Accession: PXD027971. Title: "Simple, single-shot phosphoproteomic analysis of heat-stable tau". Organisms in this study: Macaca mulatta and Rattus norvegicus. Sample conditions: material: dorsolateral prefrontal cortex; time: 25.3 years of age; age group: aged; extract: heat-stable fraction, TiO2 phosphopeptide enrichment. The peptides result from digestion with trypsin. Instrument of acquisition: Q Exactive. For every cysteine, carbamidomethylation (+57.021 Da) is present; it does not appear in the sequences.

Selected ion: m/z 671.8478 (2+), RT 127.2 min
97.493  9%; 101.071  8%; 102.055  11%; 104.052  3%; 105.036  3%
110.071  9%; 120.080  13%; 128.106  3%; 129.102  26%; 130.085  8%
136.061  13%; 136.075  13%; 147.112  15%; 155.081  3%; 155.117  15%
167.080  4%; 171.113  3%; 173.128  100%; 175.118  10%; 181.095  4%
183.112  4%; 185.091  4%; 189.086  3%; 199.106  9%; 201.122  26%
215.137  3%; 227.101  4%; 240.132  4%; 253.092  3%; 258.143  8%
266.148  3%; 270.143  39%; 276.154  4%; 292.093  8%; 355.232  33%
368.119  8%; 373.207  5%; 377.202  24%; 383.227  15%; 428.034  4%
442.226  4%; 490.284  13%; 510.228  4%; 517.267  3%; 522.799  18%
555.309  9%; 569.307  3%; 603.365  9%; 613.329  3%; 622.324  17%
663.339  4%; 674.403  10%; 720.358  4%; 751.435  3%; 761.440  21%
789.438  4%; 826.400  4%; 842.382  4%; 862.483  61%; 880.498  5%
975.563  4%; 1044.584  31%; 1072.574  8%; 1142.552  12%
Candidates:
  SIS(+79.97)LTSALLTEK	uncertain
  SIS(+79.97)ITSALLTEK	uncertain
Fragment ions, assuming the first:
102.055  Imm-E
129.102  y1-18
130.085  y1-17
147.112  y1
173.128  a2
183.112  b2-18
189.086  TS internal
201.122  b2
215.137  LT internal
258.143  y2-18
270.143  b3-98
276.154  y2
368.119  b3
373.207  LTSA internal
377.202  y3
383.227  b4-98
490.284  y4
522.799  y10-98^2
603.365  y5
674.403  y6
761.440  y7
862.483  y8
975.563  y9
1044.584  y10-98
1142.552  y10